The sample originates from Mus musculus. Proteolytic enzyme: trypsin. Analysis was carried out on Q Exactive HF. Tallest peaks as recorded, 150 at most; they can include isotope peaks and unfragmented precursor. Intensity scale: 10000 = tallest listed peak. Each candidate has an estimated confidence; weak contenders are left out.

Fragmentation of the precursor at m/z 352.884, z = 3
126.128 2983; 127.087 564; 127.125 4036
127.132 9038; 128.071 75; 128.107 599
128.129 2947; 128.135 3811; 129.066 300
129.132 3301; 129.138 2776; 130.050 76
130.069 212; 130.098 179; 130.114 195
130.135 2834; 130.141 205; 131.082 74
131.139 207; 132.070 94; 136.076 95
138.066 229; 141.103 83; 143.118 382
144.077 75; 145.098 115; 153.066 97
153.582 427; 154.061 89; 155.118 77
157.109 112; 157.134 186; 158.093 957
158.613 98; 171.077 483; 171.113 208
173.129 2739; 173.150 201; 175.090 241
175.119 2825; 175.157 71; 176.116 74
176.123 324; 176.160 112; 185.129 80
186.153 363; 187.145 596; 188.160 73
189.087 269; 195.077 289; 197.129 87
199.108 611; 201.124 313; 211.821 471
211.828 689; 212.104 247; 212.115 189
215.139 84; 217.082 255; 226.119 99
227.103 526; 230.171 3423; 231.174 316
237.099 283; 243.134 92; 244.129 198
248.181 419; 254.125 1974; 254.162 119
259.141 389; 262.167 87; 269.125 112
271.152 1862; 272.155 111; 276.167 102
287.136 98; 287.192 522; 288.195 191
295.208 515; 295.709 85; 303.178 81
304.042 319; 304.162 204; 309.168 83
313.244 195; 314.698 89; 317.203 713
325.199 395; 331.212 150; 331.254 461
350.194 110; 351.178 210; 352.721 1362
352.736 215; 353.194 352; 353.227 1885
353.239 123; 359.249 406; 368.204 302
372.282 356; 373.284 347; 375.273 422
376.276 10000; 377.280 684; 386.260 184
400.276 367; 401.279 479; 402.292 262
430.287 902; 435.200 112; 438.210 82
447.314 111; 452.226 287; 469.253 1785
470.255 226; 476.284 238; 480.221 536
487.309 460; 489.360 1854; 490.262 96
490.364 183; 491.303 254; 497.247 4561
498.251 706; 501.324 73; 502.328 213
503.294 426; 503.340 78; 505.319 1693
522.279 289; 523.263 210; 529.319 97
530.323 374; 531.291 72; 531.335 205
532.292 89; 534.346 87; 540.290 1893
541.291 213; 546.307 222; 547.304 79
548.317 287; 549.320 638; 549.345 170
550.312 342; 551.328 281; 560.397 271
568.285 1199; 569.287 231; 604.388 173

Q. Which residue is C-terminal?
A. Lysine, i.e. K.

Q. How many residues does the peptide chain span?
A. Peptide length = 7 residues.

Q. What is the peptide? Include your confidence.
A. NRPEALK(tmt) (0.95)

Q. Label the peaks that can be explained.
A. 376.28 y1 | 489.36 y2 | 560.40 y3 | 271.15 b2 | 368.20 b3 | 497.25 b4 | 568.29 b5 | 359.25 y1-NH3 | 254.13 b2-NH3 | 350.19 b3-H2O | 351.18 b3-NH3 | 480.22 b4-NH3 | 469.25 a4 | 540.29 a5 | 230.17 intact tag | 126.13 reporter ion | 127.13 reporter ion | 127.13 reporter ion | 128.13 reporter ion | 128.14 reporter ion | 129.13 reporter ion | 129.14 reporter ion | 130.14 reporter ion | 130.14 reporter ion | 131.14 reporter ion | 231.17 intact tag isotope | 272.16 b2 isotope | 377.28 y1 isotope | 470.26 a4 isotope | 490.36 y2 isotope | 498.25 b4 isotope | 541.29 a5 isotope | 569.29 b5 isotope

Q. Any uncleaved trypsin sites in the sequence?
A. No site was missed.

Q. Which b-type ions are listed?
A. b2, b3, b4 and b5.